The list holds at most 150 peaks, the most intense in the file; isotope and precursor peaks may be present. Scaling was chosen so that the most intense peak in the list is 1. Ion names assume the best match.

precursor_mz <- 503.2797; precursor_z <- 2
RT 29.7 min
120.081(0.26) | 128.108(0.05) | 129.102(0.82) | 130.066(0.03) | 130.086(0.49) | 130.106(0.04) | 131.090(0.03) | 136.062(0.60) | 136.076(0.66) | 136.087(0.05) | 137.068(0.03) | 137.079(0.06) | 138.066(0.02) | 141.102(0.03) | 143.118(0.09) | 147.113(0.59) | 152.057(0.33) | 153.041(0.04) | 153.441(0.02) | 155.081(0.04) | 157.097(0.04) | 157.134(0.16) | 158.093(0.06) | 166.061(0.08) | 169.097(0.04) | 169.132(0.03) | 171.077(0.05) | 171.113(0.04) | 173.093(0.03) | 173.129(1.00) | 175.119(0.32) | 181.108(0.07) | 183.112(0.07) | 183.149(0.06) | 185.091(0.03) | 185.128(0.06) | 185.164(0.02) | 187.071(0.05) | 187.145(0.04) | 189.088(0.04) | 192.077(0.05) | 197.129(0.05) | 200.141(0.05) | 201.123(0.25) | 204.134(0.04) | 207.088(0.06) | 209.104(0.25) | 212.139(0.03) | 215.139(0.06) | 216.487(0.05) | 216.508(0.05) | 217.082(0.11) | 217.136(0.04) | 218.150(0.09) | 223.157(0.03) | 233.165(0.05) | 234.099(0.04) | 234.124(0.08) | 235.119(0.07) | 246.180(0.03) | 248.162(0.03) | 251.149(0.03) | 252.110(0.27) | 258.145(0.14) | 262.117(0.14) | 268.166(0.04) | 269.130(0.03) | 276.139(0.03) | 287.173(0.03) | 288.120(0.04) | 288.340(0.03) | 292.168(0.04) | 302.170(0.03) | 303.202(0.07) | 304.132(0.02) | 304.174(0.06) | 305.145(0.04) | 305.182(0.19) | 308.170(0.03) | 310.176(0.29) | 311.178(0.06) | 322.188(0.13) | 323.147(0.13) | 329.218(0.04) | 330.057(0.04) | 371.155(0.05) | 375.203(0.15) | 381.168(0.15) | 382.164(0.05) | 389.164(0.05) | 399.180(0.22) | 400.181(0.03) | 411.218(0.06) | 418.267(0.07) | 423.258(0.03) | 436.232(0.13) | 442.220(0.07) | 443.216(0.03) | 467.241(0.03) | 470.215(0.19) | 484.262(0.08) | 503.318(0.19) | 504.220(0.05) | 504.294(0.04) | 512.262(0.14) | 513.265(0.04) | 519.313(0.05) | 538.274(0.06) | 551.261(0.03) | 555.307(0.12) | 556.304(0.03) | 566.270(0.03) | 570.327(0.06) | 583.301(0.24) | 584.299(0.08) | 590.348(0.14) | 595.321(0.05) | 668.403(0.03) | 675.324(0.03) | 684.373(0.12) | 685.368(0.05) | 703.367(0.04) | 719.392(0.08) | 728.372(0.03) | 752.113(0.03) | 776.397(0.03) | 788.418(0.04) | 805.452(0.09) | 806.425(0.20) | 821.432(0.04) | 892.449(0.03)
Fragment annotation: y1 +K at 147.113, y2 +Y at 310.176, y3 +I at 423.258, y4 +F at 570.327, y5 +N at 684.373, y6 +H at 821.432, y6^2 at 411.218, b2 +IA at 185.128, b3 +H at 322.188, b4 +N at 436.232, b5 +F at 583.301, y1-H2O at 129.102, y1-NH3 at 130.086, y2-H2O at 292.168, b3-H2O at 304.174, b5-NH3 at 566.270, a2 at 157.134, a5 at 555.307, AHN internal at 323.147, NFI internal at 375.203, HNF internal at 399.180, AHNF internal at 470.215, HNFI internal at 512.262, imm F at 120.081, imm Y at 136.076, y1-H2O isotope at 130.106, y1-NH3 isotope at 131.090, imm Y isotope at 137.079, y2 isotope at 311.178, HNF internal isotope at 400.181, HNFI internal isotope at 513.265, b5 isotope at 584.299
Peptide matches:
1. IAHNFIYK, probability 0.99
Mass error: +0.5 ppm
Explained intensity: 41%
Cleavages seen: 6 of 7
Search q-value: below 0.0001
Precursor neutral mass: 1004.545 Da
Order taken from the database: I1-A2
Probable co-eluting peptide: SLSEATLSAK/2 at m/z 503.77, with b2 at 201.123, y2 at 218.150, y3 at 305.182, y4 at 418.267, y5 at 519.313, y6 at 590.348, y7 at 719.392, y8 at 806.425

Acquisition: The study covers Candida albicans and Proteus mirabilis HI4320. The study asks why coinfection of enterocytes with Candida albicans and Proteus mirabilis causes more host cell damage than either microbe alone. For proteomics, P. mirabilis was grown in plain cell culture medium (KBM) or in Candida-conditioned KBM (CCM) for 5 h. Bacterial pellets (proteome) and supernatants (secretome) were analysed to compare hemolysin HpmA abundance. Conditions of this sample: strain: HI4320; medium: KBM cell culture medium; treatment: none (unconditioned medium); time: 5 h. Enzyme used for proteolysis: trypsin. Measured on Q Exactive HF.